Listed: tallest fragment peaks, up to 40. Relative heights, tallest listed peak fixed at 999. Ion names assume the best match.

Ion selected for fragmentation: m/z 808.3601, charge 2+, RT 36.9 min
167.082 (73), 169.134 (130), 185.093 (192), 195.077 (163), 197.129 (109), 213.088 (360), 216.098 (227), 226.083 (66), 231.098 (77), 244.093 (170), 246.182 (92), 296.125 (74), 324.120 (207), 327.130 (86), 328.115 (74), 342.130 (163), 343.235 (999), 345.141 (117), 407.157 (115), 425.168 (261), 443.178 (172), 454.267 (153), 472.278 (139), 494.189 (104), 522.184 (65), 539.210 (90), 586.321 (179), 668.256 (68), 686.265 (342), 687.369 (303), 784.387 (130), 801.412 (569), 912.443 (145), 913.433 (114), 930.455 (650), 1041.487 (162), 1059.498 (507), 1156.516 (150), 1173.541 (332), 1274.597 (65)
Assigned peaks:
169.13	int(PV-CO)
185.09	a2
195.08	b2-H2O
197.13	int(PV)
213.09	b2
216.10	int(TN)
226.08	int(NE-H2O)
231.10	int(TE)
244.09	int(NE)
246.18	y2
324.12	b3-H2O
327.13	int(ETN-H2O)
342.13	b3
343.24	y3
345.14	int(ETN)
425.17	b4-H2O
443.18	b4
454.27	y4-H2O
472.28	y4
539.21	b5-H2O
586.32	y5
668.26	b6-H2O
686.27	b6
687.37	y6
784.39	y7-NH3
801.41	y7
912.44	y8-H2O
913.43	y8-NH3
930.46	y8
1041.49	y9-H2O
1059.50	y9
1156.52	y10-NH3
1173.54	y10
1274.60	y11
Possible identities:
- [Gln->pyro-Glu]-QTETNEENTNEPVK (near certain)
Cleavages seen: 11 of 13
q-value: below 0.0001
Organism: Danio rerio

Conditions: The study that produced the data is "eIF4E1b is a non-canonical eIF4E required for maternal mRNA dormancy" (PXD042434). Organism: Danio rerio. The peptides result from digestion with trypsin. These are HCD spectra.